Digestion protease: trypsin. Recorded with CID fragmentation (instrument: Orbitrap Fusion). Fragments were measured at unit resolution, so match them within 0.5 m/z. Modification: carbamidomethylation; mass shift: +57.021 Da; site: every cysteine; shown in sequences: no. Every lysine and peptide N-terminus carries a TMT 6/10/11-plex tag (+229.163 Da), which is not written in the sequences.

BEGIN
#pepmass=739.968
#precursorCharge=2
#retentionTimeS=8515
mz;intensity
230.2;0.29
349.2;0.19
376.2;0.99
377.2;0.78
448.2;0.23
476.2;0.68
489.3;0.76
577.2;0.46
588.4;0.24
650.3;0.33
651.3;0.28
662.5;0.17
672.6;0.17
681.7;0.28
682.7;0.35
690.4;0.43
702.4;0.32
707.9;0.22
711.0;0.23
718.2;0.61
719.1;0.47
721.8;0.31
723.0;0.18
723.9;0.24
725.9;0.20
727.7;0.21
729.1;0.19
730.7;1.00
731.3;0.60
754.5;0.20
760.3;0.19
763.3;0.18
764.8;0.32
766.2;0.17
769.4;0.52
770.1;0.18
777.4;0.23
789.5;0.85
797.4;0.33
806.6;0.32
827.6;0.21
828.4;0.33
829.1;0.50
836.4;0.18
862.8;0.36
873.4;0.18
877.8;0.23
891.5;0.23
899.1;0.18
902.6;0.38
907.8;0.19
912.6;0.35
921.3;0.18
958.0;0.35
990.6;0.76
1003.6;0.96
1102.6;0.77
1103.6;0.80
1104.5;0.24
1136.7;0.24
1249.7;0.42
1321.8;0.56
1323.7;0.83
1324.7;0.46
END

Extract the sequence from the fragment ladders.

The precursor at m/z 739.968, charge 2+, has a neutral mass of 1477.921 Da.

For the y series, read from the C-terminus and start from water plus a proton (19.018):
y1 376.2: +357.2 = K(+229.16)
y2 489.3: +113.1 = L/I
y3 588.4: +99.1 = V
y4 702.4: +114.0 = N
y5 789.5: +87.1 = S
y6 902.6: +113.1 = L/I
y7 1003.6: +101.0 = T
y8 1102.6: +99.0 = V
Final y -> MH+: 376.3 = F with the terminal +229.16

b ladder, starting at 1.007 for a proton, read from the N-terminus:
b2 476.2: +475.2 = perhaps D + M, or F + V, or M(+15.99) + V, after taking off the terminal +229.16 (order unknown)
b3 577.2: +101.0 = T
b4 690.4: +113.2 = L/I
b5 777.4: +87.0 = S
b6 891.5: +114.1 = N
b7 990.6: +99.1 = V
b8 1103.6: +113.0 = L/I
Beyond the last b ion, up to the whole peptide (MH+, less water): 357.3 = K(+229.16)

The spectrum matches FVTLSNVLK, whose calculated mass is 1477.927 Da. The masses do not tell L from I, so that choice is not read from the ladders.

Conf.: high
Labelled peaks: a1 349.2, y1 376.2, a2 448.2, b2 476.2, y2 489.3, b3 577.2, y3 588.4, b4 690.4, y4 702.4, prec-H2O^2 730.7, b5 777.4, y5 789.5, b6-H2O 873.4, b6 891.5, y6 902.6, b7 990.6, y7 1003.6, y8 1102.6, b8 1103.6, b8+i 1104.5